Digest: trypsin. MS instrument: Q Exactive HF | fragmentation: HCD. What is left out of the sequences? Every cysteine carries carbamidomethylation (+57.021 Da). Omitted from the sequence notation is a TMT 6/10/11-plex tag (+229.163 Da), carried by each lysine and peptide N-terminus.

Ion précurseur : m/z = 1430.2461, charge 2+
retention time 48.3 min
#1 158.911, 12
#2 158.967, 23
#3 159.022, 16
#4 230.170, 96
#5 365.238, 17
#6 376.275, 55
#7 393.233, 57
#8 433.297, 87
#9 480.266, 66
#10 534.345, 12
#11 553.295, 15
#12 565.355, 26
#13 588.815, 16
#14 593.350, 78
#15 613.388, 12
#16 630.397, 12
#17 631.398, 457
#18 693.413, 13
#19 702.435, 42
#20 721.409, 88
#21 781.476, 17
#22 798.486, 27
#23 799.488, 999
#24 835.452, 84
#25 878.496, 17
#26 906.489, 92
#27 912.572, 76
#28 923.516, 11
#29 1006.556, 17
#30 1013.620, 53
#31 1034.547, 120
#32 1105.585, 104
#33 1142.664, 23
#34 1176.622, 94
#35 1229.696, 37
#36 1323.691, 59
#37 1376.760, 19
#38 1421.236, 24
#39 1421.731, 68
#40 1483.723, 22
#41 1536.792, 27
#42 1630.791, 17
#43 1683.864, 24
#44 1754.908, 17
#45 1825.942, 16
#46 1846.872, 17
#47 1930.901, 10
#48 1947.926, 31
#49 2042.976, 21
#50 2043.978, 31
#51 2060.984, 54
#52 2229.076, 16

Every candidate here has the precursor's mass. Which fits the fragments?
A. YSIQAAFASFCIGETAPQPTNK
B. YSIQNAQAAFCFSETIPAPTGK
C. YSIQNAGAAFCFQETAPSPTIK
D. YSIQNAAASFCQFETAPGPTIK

Answer: B

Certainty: 0.99
Assignments:
799.488 y6
631.398 y4
1034.547 b7
1105.585 b8
230.170 intact tag
1176.622 b9
906.489 b6
721.409 b4
433.297 y2
835.452 b5
593.350 b3
912.572 y7
1421.731 prec-NH3++
480.266 b2
1323.691 b10
393.233 b1
376.275 y1
2060.984 b16
1013.620 y8
702.435 y5
1229.696 y10
1947.926 b15
2043.978 b16-NH3
1536.792 y12
565.355 a3
1421.236 prec-H2O++
1683.864 y13
1142.664 y9
1483.723 b11
2042.976 b16-H2O
1376.760 y11
1754.908 y14
1006.556 a7
878.496 a6
1630.791 b12
1846.872 b14
365.238 a1
781.476 y6-H2O
1825.942 y15
2229.076 b18
693.413 a4
534.345 y3
613.388 y4-H2O
1930.901 b15-NH3